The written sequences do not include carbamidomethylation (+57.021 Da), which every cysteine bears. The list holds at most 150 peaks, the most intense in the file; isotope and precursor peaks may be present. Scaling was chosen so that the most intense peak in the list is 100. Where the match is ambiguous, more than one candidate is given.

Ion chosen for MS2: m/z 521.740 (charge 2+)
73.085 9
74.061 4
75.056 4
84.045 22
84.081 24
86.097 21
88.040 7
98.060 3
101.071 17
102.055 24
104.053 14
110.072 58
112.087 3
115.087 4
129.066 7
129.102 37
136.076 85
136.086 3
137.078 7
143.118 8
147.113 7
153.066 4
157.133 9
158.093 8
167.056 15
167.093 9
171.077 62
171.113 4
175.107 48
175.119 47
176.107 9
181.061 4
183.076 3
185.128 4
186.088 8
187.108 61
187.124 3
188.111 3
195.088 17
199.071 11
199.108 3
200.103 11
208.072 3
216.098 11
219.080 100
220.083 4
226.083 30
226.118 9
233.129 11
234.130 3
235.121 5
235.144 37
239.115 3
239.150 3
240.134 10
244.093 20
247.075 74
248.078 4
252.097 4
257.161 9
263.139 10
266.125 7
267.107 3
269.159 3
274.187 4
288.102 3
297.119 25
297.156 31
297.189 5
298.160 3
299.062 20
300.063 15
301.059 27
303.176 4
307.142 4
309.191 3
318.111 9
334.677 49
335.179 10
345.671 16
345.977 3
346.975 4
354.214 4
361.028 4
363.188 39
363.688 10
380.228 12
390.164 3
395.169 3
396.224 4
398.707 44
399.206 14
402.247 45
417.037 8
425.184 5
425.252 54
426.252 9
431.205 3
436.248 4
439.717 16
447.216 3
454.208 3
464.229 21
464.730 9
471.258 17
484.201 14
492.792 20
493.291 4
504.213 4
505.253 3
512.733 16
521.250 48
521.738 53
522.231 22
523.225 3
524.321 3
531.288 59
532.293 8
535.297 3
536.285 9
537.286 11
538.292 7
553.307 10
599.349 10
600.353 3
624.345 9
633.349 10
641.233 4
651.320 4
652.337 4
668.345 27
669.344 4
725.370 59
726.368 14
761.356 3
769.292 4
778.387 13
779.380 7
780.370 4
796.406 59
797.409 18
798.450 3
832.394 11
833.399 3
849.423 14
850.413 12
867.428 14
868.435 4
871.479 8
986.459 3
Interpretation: DMAGHEGAVR, probability 99%
Modified residues: none
Calculated mass: 1041.4662 Da
Cleavages seen: 8 of 9
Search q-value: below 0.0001
Observed mass: 1041.465 Da
Order taken from the database: G7-A8
Annotation: imm(E-H2O) (84.05) | a1 (88.04) | int(AG-CO) (101.07) | imm(E) (102.06) | imm(M) (104.05) | imm(H) (110.07) | imm(R-NH3) (112.09) | int(AG) (129.07) | int(AV-CO) (143.12) | y1-NH3 (158.09) | int(GH-CO) (167.09) | int(AV) (171.11) | y1 (175.12) | int(GH) (195.09) | a2 (219.08) | a2 13C (220.08) | int(HE-CO) (239.12) | b2 (247.08) | b2 13C (248.08) | y2-NH3 (257.16) | int(AGH) (266.13) | int(HE) (267.11) | y2 (274.19) | b3 (318.11) | y6++ (334.68) | y6++ 13C (335.18) | y7++ (363.19) | y7++ 13C (363.69) | int(AGHE) (395.17) | y8++ (398.71) | y8++ 13C (399.21) | y4 (402.25) | y9++ (464.23) | y9++ 13C (464.73) | prec-H2O++ (512.73) | prec++ (521.74) | y5 (531.29) | y5 13C (532.29) | b6 (641.23) | y6-NH3 (651.32) | y6 (668.35) | y6 13C (669.34) | y7 (725.37) | y7 13C (726.37) | b8 (769.29) | y8-NH3 (779.38) | y8 (796.41) | y8 13C (797.41)

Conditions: The biological source of the sample is Myxococcus xanthus DK 1622. Recorded for this sample: strain: DK1622 derivative. Enzyme used for proteolysis: trypsin. Instrument used: Q Exactive.